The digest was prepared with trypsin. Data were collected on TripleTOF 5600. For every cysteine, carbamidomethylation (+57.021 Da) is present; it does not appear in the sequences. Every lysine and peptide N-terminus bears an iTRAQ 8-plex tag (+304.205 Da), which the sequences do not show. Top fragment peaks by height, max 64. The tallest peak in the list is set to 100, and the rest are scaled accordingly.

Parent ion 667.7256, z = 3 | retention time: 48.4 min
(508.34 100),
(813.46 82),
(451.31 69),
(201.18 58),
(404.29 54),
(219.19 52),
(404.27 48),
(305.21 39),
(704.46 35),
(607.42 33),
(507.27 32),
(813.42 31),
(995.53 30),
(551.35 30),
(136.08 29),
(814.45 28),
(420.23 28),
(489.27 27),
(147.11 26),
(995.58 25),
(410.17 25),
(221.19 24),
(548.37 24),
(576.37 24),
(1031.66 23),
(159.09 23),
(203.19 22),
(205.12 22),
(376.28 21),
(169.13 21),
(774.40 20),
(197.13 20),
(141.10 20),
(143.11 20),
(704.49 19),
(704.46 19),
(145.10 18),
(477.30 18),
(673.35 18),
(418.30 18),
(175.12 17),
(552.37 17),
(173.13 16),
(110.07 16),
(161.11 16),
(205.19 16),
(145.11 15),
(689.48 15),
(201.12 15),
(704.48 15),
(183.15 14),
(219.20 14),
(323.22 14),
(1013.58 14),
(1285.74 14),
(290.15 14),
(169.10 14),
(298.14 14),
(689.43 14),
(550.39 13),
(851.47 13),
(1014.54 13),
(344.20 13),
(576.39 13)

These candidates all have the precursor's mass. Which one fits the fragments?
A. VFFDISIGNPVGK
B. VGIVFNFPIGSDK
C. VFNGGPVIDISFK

A, peptide VFFDISIGNPVGK. The matched b and y ions number 8 for A, 2 for B and 3 for C.

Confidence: 0.99
Labelled peaks: 376.28 a1+, 404.29 b1+, 410.17 int FFD, 451.31 y1+, 508.34 y2+, 551.35 b2+, 607.42 y3+, 704.46 y4+, 813.46 b4+, 995.58 b6-H2O+, 1013.58 b6+, 1285.74 y10-H2O+